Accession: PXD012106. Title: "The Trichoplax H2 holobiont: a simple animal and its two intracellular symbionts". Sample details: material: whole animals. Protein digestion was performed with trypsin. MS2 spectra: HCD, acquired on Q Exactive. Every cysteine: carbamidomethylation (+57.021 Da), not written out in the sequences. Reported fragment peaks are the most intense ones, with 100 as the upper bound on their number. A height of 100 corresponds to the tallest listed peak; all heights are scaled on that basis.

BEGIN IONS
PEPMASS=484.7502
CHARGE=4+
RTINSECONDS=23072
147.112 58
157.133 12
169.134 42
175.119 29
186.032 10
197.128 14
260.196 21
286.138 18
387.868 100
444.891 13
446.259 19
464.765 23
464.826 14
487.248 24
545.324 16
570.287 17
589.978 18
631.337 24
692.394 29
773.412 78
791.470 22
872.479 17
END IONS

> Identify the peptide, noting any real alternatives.
  KVSGDTSGFEHVFVGELK | 0.99

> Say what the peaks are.
y1+ (147.112), y2+ (260.196), b6-NH3++ (286.138), y4+ (446.259), y8++ (464.765), b5+ (487.248), y5+ (545.324), y11++ (631.337), y6+ (692.394), y7+ (791.470)